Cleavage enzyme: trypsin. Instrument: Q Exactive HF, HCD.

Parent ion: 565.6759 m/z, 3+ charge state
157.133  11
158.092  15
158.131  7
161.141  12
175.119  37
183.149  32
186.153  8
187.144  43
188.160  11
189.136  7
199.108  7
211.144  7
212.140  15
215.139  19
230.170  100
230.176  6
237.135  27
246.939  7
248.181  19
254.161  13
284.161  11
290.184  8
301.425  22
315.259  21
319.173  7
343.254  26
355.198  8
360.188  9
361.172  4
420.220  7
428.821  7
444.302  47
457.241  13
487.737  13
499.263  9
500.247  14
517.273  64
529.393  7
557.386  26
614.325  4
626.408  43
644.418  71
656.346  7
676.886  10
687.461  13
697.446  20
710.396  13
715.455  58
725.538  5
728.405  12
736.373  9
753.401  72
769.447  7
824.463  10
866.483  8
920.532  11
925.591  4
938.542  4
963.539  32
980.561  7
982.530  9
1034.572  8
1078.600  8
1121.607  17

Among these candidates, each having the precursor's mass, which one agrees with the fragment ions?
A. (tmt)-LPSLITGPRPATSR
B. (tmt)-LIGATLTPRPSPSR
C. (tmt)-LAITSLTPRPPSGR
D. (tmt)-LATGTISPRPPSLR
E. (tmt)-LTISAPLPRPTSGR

Option E.

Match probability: 99%
Fragment ions: 175.119 y1 +R; 319.173 y3 +SG; 420.220 y4 +T; 517.273 y5 +P; 980.561 y9; 676.886 y13^2; 343.254 b1 +(tmt)-L; 444.302 b2 +T; 557.386 b3 +I; 644.418 b4 +S; 715.455 b5 +A; 925.591 b7 +PL; 158.092 y1-17; 499.263 y5-18; 500.247 y5-17; 656.346 y6-17; 753.401 y7-17; 866.483 y8-17; 963.539 y9-17; 1034.572 y10-17; 1121.607 y11-17; 626.408 b4-18; 697.446 b5-18; 315.259 a1; 529.393 a3; 687.461 a5; 183.149 int PL-28; 187.144 int TI-28; 199.108 int PT; 211.144 int PL; 215.139 int TI; 254.161 int PR; 230.170 intact tag